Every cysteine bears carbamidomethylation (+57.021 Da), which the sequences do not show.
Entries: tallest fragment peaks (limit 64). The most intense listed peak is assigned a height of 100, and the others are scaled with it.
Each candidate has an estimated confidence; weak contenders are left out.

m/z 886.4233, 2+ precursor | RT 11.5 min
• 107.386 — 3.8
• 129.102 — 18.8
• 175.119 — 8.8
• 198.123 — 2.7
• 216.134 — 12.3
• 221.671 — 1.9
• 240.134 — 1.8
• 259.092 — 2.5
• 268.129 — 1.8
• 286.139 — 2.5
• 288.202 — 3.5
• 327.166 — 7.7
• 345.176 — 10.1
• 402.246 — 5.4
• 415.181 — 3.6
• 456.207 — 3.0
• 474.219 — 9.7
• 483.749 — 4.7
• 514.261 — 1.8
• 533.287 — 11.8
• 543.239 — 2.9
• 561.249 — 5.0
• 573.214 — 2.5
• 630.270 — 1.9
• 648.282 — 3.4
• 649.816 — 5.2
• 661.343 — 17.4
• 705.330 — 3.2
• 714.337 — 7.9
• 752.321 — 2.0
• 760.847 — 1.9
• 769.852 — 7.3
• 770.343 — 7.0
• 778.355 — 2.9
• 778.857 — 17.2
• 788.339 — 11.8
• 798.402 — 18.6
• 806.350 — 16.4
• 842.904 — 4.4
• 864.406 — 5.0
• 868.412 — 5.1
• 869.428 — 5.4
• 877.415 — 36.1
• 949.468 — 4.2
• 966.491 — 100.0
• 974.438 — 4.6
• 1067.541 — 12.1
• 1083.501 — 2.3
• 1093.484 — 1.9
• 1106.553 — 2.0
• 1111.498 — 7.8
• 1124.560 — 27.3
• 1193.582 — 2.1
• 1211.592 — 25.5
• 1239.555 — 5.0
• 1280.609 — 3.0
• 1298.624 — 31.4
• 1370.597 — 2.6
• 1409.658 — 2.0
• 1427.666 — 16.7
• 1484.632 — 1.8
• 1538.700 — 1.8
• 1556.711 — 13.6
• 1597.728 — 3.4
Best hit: SKEESSGTPAHQMNLR
Confidence: 99%
Chemical formula: C71H118N24O27S; Calculated mass: 1770.8319 Da; Share of listed intensity explained: 90%; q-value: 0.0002; Taxon: Homo sapiens; Neutral mass: 1770.832 Da; Order not fixed by the main ion series: P9-A10
What each peak is: y1 +R at 175.119, y2 +L at 288.202, y3 +N at 402.246, y4 +M at 533.287, y5 +Q at 661.343, y6 +H at 798.402, y8 +PA at 966.491, y8^2+ at 483.749, y9 +T at 1067.541, y10 +G at 1124.560, y11 +S at 1211.592, y12 +S at 1298.624, y12^2+ at 649.816, y13 +E at 1427.666, y13^2+ at 714.337, y14 +E at 1556.711, y14^2+ at 778.857, y15^2+ +K at 842.904, b2 +SK at 216.134, b3 +E at 345.176, b4 +E at 474.219, b5 +S at 561.249, b6 +S at 648.282, b8 +GT at 806.350, b10 +PA at 974.438, b11 +H at 1111.498, b12 +Q at 1239.555, b13 +M at 1370.597, b14 +N at 1484.632, b15 +L at 1597.728, y8-NH3 at 949.468, y10-H2O at 1106.553, y11-H2O at 1193.582, y12-H2O at 1280.609, y13-H2O at 1409.658, y13-H2O^2+ at 705.330, y14-H2O at 1538.700, y14-H2O^2+ at 769.852, y14-NH3^2+ at 770.343, b2-H2O at 198.123, b3-H2O at 327.166, b4-H2O at 456.207, b5-H2O at 543.239, b6-H2O at 630.270, b8-H2O at 788.339, b11-H2O at 1093.484, a8 at 778.355, a11 at 1083.501, p-H2O^2+ at 877.415, EE internal at 259.092

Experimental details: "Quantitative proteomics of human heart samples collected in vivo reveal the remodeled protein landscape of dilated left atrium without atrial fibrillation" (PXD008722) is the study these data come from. The sample was prepared from Homo sapiens. Experimental condition: material: right atrium biopsy; clinical group: mitral valve regurgitation; fraction: 8. The protease used was trypsin. Instrument and fragmentation method: Q Exactive, HCD.